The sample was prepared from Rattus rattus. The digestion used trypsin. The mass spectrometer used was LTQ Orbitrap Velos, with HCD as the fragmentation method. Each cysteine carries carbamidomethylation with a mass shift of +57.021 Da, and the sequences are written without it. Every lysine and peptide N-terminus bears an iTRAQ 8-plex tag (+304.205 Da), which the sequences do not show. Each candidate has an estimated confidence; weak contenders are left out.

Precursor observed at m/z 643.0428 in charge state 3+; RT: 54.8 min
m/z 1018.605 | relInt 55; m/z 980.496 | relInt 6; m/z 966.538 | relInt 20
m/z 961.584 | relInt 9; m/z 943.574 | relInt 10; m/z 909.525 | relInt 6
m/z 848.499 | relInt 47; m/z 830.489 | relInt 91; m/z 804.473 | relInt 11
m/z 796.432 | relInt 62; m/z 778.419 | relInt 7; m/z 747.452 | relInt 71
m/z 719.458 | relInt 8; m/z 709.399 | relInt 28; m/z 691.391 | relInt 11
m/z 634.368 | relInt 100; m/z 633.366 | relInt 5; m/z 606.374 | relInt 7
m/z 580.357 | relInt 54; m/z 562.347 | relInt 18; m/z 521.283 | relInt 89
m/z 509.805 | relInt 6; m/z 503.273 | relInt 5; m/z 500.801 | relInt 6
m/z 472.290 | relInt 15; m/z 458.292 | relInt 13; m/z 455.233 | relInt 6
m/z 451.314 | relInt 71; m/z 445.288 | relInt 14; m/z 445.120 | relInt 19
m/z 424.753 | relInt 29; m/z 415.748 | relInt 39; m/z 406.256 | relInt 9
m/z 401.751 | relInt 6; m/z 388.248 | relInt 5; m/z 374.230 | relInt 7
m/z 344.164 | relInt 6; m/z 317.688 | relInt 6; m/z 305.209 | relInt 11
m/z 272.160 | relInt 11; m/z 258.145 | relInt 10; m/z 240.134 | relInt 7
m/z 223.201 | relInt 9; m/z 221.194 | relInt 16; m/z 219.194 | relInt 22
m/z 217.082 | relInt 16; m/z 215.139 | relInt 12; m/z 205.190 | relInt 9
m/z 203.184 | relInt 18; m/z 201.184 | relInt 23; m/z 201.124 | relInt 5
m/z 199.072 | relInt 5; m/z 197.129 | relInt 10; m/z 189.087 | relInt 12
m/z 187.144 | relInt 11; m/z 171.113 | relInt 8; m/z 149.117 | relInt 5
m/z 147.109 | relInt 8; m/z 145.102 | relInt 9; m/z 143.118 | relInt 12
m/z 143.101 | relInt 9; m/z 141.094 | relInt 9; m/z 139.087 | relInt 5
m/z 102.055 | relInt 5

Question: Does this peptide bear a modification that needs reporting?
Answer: No modification to report.

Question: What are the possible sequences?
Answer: TDLLTLGLSEEK, probability 99%

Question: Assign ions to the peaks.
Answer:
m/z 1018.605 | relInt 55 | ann b7; m/z 980.496 | relInt 6 | ann ?; m/z 966.538 | relInt 20 | ann y6
m/z 961.584 | relInt 9 | ann b6; m/z 943.574 | relInt 10 | ann b6-H2O; m/z 909.525 | relInt 6 | ann ?
m/z 848.499 | relInt 47 | ann b5; m/z 830.489 | relInt 91 | ann b5-H2O; m/z 804.473 | relInt 11 | ann ?
m/z 796.432 | relInt 62 | ann y4; m/z 778.419 | relInt 7 | ann y4-H2O; m/z 747.452 | relInt 71 | ann b4
m/z 719.458 | relInt 8 | ann a4; m/z 709.399 | relInt 28 | ann y3; m/z 691.391 | relInt 11 | ann y3-H2O
m/z 634.368 | relInt 100 | ann b3; m/z 633.366 | relInt 5 | ann ?; m/z 606.374 | relInt 7 | ann a3
m/z 580.357 | relInt 54 | ann y2; m/z 562.347 | relInt 18 | ann y2-H2O; m/z 521.283 | relInt 89 | ann b2
m/z 509.805 | relInt 6 | ann ?; m/z 503.273 | relInt 5 | ann b2-H2O; m/z 500.801 | relInt 6 | ann ?
m/z 472.290 | relInt 15 | ann ?; m/z 458.292 | relInt 13 | ann ?; m/z 455.233 | relInt 6 | ann ?
m/z 451.314 | relInt 71 | ann y1; m/z 445.288 | relInt 14 | ann ?; m/z 445.120 | relInt 19 | ann ?
m/z 424.753 | relInt 29 | ann ?; m/z 415.748 | relInt 39 | ann ?; m/z 406.256 | relInt 9 | ann b1
m/z 401.751 | relInt 6 | ann ?; m/z 388.248 | relInt 5 | ann ?; m/z 374.230 | relInt 7 | ann ?
m/z 344.164 | relInt 6 | ann ?; m/z 317.688 | relInt 6 | ann ?; m/z 305.209 | relInt 11 | ann cleaved tag
m/z 272.160 | relInt 11 | ann int TLG; m/z 258.145 | relInt 10 | ann int GLS; m/z 240.134 | relInt 7 | ann int GLS-H2O
m/z 223.201 | relInt 9 | ann ?; m/z 221.194 | relInt 16 | ann ?; m/z 219.194 | relInt 22 | ann ?
m/z 217.082 | relInt 16 | ann int SE; m/z 215.139 | relInt 12 | ann int LT; m/z 205.190 | relInt 9 | ann ?
m/z 203.184 | relInt 18 | ann ?; m/z 201.184 | relInt 23 | ann ?; m/z 201.124 | relInt 5 | ann int LS
m/z 199.072 | relInt 5 | ann int SE-H2O; m/z 197.129 | relInt 10 | ann int LT-H2O; m/z 189.087 | relInt 12 | ann int SE-CO
m/z 187.144 | relInt 11 | ann int LT-CO; m/z 171.113 | relInt 8 | ann int LG; m/z 149.117 | relInt 5 | ann ?
m/z 147.109 | relInt 8 | ann ?; m/z 145.102 | relInt 9 | ann ?; m/z 143.118 | relInt 12 | ann int LG-CO
m/z 143.101 | relInt 9 | ann ?; m/z 141.094 | relInt 9 | ann ?; m/z 139.087 | relInt 5 | ann ?
m/z 102.055 | relInt 5 | ann imm E